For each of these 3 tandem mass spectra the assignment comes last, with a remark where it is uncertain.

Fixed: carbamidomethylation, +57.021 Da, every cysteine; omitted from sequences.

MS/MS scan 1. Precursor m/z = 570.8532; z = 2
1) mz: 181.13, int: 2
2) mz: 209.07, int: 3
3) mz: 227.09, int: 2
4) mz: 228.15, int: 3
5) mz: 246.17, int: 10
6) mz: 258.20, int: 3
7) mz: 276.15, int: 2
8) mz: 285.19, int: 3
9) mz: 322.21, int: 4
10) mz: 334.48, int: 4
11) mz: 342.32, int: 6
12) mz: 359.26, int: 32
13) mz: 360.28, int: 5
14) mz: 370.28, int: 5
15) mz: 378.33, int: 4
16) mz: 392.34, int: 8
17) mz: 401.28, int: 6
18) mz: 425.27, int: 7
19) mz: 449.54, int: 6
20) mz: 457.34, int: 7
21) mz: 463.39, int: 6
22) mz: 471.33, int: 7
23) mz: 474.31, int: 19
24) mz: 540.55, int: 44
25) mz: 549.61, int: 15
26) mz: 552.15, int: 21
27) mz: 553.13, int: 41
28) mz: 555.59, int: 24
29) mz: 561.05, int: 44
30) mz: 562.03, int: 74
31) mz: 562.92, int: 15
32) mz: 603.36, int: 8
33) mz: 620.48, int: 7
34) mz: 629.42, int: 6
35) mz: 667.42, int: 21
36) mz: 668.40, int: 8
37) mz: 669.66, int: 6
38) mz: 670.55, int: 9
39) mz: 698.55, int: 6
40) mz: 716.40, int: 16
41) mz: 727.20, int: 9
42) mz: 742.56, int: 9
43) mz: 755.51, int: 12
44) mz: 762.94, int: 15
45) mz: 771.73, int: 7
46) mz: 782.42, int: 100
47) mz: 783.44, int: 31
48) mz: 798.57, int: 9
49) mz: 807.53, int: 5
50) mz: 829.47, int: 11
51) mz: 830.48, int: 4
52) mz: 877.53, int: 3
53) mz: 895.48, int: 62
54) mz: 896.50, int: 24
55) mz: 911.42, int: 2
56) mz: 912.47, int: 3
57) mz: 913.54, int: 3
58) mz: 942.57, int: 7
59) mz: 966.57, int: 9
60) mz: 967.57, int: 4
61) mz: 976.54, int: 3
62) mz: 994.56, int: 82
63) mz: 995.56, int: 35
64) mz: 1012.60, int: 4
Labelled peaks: y2-H2O at 228.15; y2 at 246.17; y3-NH3 at 342.32; y3 at 359.26; y3 iso1 at 360.28; b3 at 425.27; y4-NH3 at 457.34; y4 at 474.31; p-H2O^2 at 562.03; y5 at 603.36; b5 at 667.42; b5 iso1 at 668.40; y6 at 716.40; b6 at 782.42; b6 iso1 at 783.44; y7 at 829.47; y7 iso1 at 830.48; b7-H2O at 877.53; b7 at 895.48; b7 iso1 at 896.50; y8 at 942.57; a8 at 966.57; b8-H2O at 976.54; b8 at 994.56; b8 iso1 at 995.56
Top hit: (ac)-RLLLEDLVK (confidence 0.80); alternatively another sequence or form (confidence 0.20)

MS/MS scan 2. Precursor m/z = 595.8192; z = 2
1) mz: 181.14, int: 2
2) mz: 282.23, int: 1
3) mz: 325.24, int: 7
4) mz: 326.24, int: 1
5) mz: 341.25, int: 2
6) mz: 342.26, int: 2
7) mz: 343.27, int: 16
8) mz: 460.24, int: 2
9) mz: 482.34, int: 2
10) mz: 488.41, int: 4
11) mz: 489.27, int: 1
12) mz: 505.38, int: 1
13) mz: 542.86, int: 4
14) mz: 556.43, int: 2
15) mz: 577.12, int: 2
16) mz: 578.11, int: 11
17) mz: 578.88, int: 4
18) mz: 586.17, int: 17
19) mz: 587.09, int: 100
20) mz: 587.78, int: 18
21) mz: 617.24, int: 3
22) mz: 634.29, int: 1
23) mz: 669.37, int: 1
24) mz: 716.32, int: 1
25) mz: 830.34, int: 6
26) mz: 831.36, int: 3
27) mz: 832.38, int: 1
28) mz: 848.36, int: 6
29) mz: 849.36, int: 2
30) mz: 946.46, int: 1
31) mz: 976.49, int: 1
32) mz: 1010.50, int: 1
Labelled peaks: y1 at 181.14; b3 at 342.26; y2 at 343.27; p-H2O^2 at 587.09; p-NH3^2 at 587.78; b5-NH3 at 617.24; b5 at 634.29; b7-H2O at 830.34; b7 at 848.36; b7 iso1 at 849.36; b8 at 1010.50
Top hit: QVNYEVDR(+6)R(+6) (confidence 0.99)
Matched intensity: 69%; Organism: Homo sapiens

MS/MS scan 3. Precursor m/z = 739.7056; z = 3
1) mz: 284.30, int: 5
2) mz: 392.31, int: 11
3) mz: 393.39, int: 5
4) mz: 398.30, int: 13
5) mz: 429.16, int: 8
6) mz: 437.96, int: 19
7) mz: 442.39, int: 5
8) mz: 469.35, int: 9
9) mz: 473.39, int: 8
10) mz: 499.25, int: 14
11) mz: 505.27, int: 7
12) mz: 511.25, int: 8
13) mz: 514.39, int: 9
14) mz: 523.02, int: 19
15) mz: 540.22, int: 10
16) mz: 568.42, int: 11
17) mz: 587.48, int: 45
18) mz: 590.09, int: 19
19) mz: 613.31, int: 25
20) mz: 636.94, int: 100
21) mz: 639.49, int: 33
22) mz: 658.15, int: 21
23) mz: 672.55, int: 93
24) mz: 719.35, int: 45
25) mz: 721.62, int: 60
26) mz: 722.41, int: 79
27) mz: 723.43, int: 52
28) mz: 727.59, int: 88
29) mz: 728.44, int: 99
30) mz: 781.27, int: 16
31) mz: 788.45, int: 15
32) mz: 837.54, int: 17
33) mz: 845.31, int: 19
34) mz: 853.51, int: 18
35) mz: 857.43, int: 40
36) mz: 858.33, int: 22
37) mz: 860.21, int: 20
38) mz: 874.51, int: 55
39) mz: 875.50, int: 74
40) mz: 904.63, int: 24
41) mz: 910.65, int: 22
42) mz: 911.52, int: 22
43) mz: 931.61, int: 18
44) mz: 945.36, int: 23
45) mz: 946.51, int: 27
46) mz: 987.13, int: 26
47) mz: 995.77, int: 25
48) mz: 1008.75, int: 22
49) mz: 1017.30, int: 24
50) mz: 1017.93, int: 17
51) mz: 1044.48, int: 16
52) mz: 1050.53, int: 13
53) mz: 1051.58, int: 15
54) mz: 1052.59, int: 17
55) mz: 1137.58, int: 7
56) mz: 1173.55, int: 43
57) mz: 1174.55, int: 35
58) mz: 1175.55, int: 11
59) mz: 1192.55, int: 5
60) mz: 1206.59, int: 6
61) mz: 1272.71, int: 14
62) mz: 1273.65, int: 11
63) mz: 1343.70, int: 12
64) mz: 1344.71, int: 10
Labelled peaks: y2 at 284.30; y3 at 398.30; y7^2 at 437.96; b4 at 469.35; y8^2 at 473.39; y4 at 499.25; y9^2 or b9^2 at 523.02; b5 at 540.22; y10^2 or b10^2 at 587.48; y5 at 613.31; b11^2 at 636.94; b12^2 at 672.55; y6 at 727.59; y7-NH3 at 857.43; y7-NH3 iso1 at 858.33; b15^2 at 860.21; y7 at 874.51; b16^2 at 910.65; b8 at 931.61; y8 at 945.36; y17-H2O^2 at 987.13; y17^2 at 995.77; b18^2 at 1017.30; y9 or b9 at 1044.48; y18^2 at 1052.59; y10 or b10 at 1173.55; b11 at 1272.71; b11 iso1 at 1273.65; b12 at 1343.70; b12 iso1 at 1344.71
Top hit: LLLEAM(ox)DELEVAFNNTNVR(+10) (confidence 0.99)
Matched intensity: 50%; Organism: Homo sapiens

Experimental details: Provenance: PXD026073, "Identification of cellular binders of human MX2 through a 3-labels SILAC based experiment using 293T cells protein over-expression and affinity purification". Source organism: Homo sapiens. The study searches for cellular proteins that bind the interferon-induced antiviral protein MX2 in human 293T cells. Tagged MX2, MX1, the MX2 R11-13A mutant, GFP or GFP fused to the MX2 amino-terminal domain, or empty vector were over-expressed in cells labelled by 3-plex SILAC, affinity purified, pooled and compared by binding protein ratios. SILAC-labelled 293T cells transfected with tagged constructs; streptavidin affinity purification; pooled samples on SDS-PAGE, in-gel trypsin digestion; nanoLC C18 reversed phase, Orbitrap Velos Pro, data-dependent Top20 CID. enzyme=trypsin. Spectra were acquired on LTQ Orbitrap Velos. Fragment tolerance: 0.5 m/z.